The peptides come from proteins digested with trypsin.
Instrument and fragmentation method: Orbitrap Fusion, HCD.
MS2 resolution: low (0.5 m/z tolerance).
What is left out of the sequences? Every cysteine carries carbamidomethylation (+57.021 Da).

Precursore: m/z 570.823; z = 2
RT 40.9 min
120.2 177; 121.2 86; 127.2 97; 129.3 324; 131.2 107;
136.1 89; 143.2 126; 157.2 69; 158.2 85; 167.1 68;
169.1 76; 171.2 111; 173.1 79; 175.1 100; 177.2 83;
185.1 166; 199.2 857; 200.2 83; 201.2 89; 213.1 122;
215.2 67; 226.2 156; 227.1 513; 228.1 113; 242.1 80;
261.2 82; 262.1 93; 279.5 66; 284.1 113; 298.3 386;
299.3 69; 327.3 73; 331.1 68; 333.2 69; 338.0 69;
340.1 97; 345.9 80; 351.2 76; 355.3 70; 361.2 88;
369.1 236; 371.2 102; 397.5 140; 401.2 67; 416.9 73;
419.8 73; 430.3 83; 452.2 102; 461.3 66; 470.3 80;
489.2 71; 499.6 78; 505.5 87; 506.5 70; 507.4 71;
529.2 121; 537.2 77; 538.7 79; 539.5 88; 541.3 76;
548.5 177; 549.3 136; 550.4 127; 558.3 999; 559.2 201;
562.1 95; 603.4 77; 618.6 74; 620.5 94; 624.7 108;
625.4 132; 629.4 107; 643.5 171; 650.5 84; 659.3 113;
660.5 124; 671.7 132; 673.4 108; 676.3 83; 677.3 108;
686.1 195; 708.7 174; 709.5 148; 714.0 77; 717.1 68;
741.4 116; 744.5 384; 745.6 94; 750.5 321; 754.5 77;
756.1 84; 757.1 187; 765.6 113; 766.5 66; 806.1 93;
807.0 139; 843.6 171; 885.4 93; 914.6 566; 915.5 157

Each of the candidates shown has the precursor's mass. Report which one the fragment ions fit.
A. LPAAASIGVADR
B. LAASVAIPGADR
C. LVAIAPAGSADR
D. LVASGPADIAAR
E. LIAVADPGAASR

Choice E, LIAVADPGAASR. The matched b and y ions number 5 for A, 4 for B, 8 for C, 5 for D and 13 for E.

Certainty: 0.99
Assigned peaks:
y6: 558.3
a2: 199.2
y10: 914.6
b2: 227.1
b3: 298.3
y8: 744.5
y6+i: 559.2
y9: 843.6
y10+i: 915.5
b4: 397.5
y7: 673.4
y1: 175.1
precursor-H2O²⁺: 562.1
y8+i: 745.6
y2: 262.1
y1-NH3: 158.2
y6-NH3: 541.3
y1-H2O: 157.2
y3: 333.2
y5: 461.3